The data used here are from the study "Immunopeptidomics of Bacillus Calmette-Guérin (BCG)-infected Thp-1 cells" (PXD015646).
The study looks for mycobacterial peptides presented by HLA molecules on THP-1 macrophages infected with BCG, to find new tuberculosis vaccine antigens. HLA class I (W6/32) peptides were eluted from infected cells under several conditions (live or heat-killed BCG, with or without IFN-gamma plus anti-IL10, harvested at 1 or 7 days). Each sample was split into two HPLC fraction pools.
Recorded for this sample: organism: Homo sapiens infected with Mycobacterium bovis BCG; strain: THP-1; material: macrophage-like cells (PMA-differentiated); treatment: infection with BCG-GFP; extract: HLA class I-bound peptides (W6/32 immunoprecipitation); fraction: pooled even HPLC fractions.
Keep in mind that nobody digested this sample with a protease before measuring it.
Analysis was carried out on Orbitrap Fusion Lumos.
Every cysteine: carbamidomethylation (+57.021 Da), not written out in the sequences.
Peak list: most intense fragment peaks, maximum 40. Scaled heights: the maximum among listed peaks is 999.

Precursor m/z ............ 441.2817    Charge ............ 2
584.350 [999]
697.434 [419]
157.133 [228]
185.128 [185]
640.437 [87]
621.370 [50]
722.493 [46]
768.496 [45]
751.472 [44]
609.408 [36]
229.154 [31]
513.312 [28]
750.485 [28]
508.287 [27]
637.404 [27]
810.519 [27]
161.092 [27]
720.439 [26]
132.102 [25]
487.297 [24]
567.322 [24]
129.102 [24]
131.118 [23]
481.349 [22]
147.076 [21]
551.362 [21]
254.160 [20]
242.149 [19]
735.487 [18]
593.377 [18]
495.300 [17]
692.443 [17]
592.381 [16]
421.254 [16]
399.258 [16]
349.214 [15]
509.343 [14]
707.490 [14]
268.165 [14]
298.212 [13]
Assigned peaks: 147.076 is y1+ +Q, 487.297 is y4+ +LAR, 584.350 is y5+ +P, 697.434 is y6+ +L, 810.519 is y7+ +L, 185.128 is b2+ +AL, 298.212 is b3+ +L, 735.487 is b7+, 567.322 is y5-NH3+, 157.133 is a2+, 707.490 is a7+
Plausible peptides: {"ALLPLARQ": 0.25, "ALLARLPGA": 0.20, "AIIPLRAGA": 0.20, "ALLAPLRGA": 0.20}
More than one peptide fits the precursor and some of the fragments.
Precursor neutral mass: 880.549 Da